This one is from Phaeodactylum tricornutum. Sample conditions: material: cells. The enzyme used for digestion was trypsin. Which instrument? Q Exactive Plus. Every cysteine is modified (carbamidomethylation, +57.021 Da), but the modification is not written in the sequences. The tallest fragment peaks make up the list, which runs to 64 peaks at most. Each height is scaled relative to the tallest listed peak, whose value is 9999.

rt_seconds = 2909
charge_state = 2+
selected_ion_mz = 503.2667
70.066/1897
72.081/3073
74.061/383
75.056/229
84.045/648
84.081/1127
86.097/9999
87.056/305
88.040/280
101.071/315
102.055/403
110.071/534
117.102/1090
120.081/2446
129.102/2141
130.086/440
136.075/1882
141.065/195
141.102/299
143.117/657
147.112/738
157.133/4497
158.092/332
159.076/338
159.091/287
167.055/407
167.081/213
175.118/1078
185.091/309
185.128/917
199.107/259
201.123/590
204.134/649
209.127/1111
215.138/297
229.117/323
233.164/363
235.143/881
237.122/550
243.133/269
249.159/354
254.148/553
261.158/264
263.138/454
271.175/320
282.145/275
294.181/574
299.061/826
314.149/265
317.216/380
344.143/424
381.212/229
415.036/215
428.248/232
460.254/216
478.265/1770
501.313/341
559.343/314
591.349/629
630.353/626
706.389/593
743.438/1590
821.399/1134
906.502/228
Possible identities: {"ALDDLPSFK": "firm"}
PTMs: none
Chemical formula: C46H72N10O15
Calculated monoisotopic mass: 1004.5179 Da
Precursor mass error: +1.0 ppm
Intensity explained: 56%
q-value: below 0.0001
Protein: Tetratricopeptide SHNi-TPR domain-containing protein (PTTT1_LOCUS4168, A0A8J9SYD2)
Protein's organism: Phaeodactylum tricornutum
Order taken from the database: A1-L2
Fragment assignments: 147.112 y1 | 294.181 y2 | 381.212 y3 | 478.265 y4 | 591.349 y5 | 821.399 y7 | 185.128 b2 | 129.102 y1-H2O | 130.086 y1-NH3 | 460.254 y4-H2O | 282.145 b3-H2O | 157.133 a2 | 167.081 int. PS-H2O | 185.091 int. PS | 201.123 int. LD-CO | 229.117 int. LD | 344.143 int. LDD | 70.066 P immonium | 84.081 K-NH3 immonium | 86.097 L/I immonium | 88.040 D immonium | 120.081 F immonium